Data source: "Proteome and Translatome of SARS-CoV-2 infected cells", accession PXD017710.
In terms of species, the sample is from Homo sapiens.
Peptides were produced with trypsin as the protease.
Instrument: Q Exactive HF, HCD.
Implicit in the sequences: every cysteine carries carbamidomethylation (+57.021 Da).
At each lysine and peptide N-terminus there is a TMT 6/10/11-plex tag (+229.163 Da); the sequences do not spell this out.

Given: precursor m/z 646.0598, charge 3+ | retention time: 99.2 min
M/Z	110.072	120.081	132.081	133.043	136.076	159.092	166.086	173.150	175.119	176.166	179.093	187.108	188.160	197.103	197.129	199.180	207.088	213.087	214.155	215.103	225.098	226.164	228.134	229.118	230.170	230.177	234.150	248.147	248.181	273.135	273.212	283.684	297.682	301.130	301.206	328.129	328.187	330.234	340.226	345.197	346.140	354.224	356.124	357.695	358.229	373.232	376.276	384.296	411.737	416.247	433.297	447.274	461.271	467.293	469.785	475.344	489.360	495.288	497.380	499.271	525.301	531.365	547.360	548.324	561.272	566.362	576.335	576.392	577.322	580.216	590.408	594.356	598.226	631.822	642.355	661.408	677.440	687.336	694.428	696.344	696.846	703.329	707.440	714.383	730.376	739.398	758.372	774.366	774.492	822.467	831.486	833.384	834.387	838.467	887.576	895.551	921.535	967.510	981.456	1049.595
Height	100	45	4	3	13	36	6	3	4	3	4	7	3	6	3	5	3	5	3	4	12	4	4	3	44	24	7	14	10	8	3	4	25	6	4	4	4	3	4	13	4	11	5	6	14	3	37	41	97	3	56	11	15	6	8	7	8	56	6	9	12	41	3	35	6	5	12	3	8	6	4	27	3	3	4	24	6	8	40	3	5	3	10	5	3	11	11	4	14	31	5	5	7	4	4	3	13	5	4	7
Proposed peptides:
1. QHVIDVQILIDGK (secure, 99%)
PTMs: only the fixed ones; Elemental formula: C82[13C]8H152N20[15N]2O24; Explained intensity: 53%; Bond coverage: 12 of 12; Protein: Dystonin (DST, Q03001); Position in protein: 443-455; Neutral mass: 1935.158 Da
Explained peaks: 110.072 -> imm. H | 187.108 -> int(DV-CO) | 215.103 -> int(DV) | 228.134 -> int(VQ) | 229.118 -> int(ID) | 230.170 -> tag ion | 248.147 -> b2²⁺ | 297.682 -> b3²⁺ | 328.187 -> int(VID) | 330.234 -> a1 | 354.224 -> b4²⁺ | 358.229 -> b1 | 376.276 -> y1 | 411.737 -> b5²⁺ | 433.297 -> y2 | 461.271 -> b6²⁺ | 467.293 -> a2 | 495.288 -> b2 | 525.301 -> b7²⁺ | 548.324 -> y3 | 566.362 -> a3 | 594.356 -> b3 | 661.408 -> y4 | 707.440 -> b4 | 774.492 -> y5 | 822.467 -> b5 | 887.576 -> y6 | 921.535 -> b6 | 1049.595 -> b7